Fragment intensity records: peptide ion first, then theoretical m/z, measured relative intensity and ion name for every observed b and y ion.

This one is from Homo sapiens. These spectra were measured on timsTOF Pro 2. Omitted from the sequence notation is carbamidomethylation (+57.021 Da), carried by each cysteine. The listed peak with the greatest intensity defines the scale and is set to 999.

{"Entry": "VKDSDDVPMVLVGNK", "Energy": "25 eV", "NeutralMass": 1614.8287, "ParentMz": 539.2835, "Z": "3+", "ms2": [[315.203, 390, "y6 2+"], [318.177, 489, "y3"], [330.645, 664, "b6 2+"], [343.198, 379, "b3"], [380.180, 121, "b7 2+"], [417.246, 390, "y4"], [428.706, 395, "b8 2+"], [429.249, 988, "y8 2+"], [478.784, 889, "y9 2+"], [494.226, 489, "b9 2+"], [530.330, 417, "y5"], [543.760, 533, "b10 2+"], [545.257, 505, "b5"], [600.302, 318, "b11 2+"], [629.398, 834, "y6"], [660.284, 999, "b6"], [759.352, 829, "b7"], [760.439, 132, "y7"], [856.405, 55, "b8"], [857.491, 302, "y8"], [987.445, 247, "b9"], [1086.514, 236, "b10"], [1199.598, 143, "b11"]]}

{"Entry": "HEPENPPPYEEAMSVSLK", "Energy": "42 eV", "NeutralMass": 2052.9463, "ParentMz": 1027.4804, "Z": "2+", "ms2": [[267.109, 642, "b2"], [607.247, 999, "b5"], [704.300, 599, "b6"], [1253.608, 671, "y11"], [1447.714, 500, "y13"]]}

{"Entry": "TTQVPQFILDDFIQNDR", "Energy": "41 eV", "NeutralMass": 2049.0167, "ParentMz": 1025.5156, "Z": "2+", "ms2": [[331.161, 999, "b3"], [430.230, 880, "b4"], [527.282, 603, "b5"], [532.247, 247, "y4"], [645.331, 317, "y5"], [655.341, 465, "b6"], [792.400, 594, "y6"], [802.409, 366, "b7"], [907.427, 574, "y7"], [915.493, 435, "b8"], [1022.454, 109, "y8"], [1028.578, 524, "b9"], [1135.538, 475, "y9"], [1248.622, 247, "y10"], [1620.802, 386, "y13"]]}

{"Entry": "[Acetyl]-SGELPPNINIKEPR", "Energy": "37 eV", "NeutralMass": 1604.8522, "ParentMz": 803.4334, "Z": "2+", "ms2": [[272.172, 456, "y2"], [316.114, 531, "b3"], [401.214, 433, "y3"], [429.198, 606, "b4"], [526.251, 173, "b5"], [529.309, 58, "y4"], [623.304, 219, "b6"], [642.393, 214, "y5"], [737.346, 445, "b7"], [756.436, 479, "y6"], [850.430, 64, "b8"], [869.520, 64, "y7"], [983.563, 260, "y8"], [1077.557, 271, "b10"], [1080.616, 635, "y9"], [1177.669, 999, "y10"], [1290.753, 127, "y11"], [1334.695, 294, "b12"]]}

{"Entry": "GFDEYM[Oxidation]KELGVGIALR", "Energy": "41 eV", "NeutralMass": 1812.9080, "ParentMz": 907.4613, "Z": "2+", "ms2": [[529.346, 682, "y5"], [612.230, 919, "b5"], [685.436, 333, "y7"], [759.265, 491, "b6"], [798.520, 761, "y8"], [927.562, 412, "y9"], [1055.657, 999, "y10"]]}

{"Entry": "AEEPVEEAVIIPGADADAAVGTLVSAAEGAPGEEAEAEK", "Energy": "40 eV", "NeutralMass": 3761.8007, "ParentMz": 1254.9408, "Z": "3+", "ms2": [[655.293, 475, "b6"], [723.323, 267, "y15 2+"], [784.336, 959, "b7"], [855.373, 514, "b8"], [954.441, 228, "b9"], [959.432, 999, "y9"], [1030.469, 326, "y10"], [1067.526, 307, "b10"], [1087.490, 396, "y11"], [1180.610, 969, "b11"], [1216.533, 425, "y12"], [1287.570, 356, "y13"], [1292.106, 445, "y28 2+"], [1348.649, 435, "y29 2+"], [1445.639, 425, "y15"]]}

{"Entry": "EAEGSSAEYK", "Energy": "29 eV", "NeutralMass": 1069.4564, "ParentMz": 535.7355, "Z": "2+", "ms2": [[310.176, 453, "y2"], [439.219, 330, "y3"], [510.256, 525, "y4"], [597.288, 999, "y5"], [684.320, 577, "y6"], [741.341, 340, "y7"], [870.384, 463, "y8"], [941.421, 278, "y9"]]}

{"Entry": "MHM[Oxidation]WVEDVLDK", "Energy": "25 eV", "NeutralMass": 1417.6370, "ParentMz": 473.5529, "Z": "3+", "ms2": [[375.224, 704, "y3"], [416.142, 582, "b3"], [474.292, 174, "y4"], [589.319, 391, "y5"], [602.221, 912, "b4"], [644.306, 582, "y10 2+"], [701.290, 400, "b5"], [718.362, 999, "y6"], [945.359, 452, "b7"]]}

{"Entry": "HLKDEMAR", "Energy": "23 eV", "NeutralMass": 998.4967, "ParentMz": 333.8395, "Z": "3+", "ms2": [[246.156, 539, "y2"], [247.640, 406, "b4 2+"], [251.150, 368, "b2"], [312.161, 260, "b5 2+"], [375.184, 142, "y6 2+"], [377.197, 903, "y3"], [379.245, 42, "b3"], [431.726, 390, "y7 2+"], [494.272, 234, "b4"], [506.239, 685, "y4"], [621.266, 999, "y5"], [623.315, 260, "b5"], [749.361, 325, "y6"]]}

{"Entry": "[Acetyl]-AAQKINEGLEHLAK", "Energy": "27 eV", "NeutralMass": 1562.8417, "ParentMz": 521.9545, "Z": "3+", "ms2": [[218.150, 443, "y2"], [313.151, 176, "b3"], [331.234, 409, "y3"], [355.713, 403, "y6 2+"], [384.224, 57, "y7 2+"], [441.246, 335, "b4"], [448.745, 318, "y8 2+"], [468.293, 148, "y4"], [505.767, 340, "y9 2+"], [554.330, 159, "b5"], [562.309, 437, "y10 2+"], [597.336, 760, "y5"], [617.315, 681, "b11 2+"], [626.356, 579, "y11 2+"], [668.373, 284, "b6"], [673.857, 278, "b12 2+"], [690.386, 307, "y12 2+"], [709.375, 522, "b13 2+"], [710.420, 329, "y6"], [725.904, 999, "y13 2+"], [767.441, 630, "y7"], [797.415, 307, "b7"], [854.437, 199, "b8"], [896.484, 335, "y8"], [967.521, 261, "b9"], [1010.527, 136, "y9"], [1096.563, 369, "b10"], [1123.611, 340, "y10"], [1251.706, 125, "y11"]]}

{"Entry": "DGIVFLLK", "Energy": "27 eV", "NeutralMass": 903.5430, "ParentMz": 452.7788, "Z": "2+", "ms2": [[260.197, 185, "y2"], [286.140, 377, "b3"], [373.281, 390, "y3"], [385.208, 154, "b4"], [520.349, 547, "y4"], [532.277, 185, "b5"], [619.418, 999, "y5"], [645.361, 22, "b6"], [732.502, 355, "y6"], [789.523, 106, "y7"]]}